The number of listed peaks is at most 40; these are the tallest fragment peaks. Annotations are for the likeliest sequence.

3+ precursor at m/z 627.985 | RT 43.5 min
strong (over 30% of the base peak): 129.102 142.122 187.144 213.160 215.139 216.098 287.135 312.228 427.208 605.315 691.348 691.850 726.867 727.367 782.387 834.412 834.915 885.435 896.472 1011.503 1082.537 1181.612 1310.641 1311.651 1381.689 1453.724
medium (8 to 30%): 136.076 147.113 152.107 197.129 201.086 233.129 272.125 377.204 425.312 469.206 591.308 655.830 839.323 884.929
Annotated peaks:
147.113  y1 +K
377.204  y3 +TE
605.315  y5 +EV
896.472  y7 +YK
1011.503  y8 +D
1082.537  y9 +A
1181.612  y10 +V
591.308  y10 2+
1310.641  y11 +E
655.830  y11 2+
1381.689  y12 +A
691.348  y12 2+
726.867  y13 2+ +A
834.412  y15 2+ +SQ
884.929  y16 2+ +T
215.139  b2 +LT
129.102  y1-H2O
782.387  y14-NH3 2+
197.129  b2-H2O
187.144  a2
201.086  internal AE
216.098  internal SQ
272.125  internal AAE
287.135  internal SQA
136.076  immonium Y
727.367  y13 2+ iso1
834.915  y15 2+ iso1
885.435  y16 2+ iso1
1311.651  y11 iso1
Assignment: LTSQAAEVADYKEVTEK
Match probability: 99%
Also possible: nothing close
Modified residues: none; Theoretical neutral mass: 1880.9367 Da; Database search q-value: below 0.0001; Neutral mass: 1880.933 Da

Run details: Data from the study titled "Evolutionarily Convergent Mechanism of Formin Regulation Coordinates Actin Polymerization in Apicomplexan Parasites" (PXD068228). Taxon: Toxoplasma gondii ME49. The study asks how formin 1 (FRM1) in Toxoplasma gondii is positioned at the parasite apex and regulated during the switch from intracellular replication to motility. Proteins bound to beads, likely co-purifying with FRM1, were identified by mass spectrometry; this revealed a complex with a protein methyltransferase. Sample details: strain: ME49; extract: in-gel tryptic digest. The protein sample was treated with trypsin for digestion. The data come from Orbitrap Eclipse.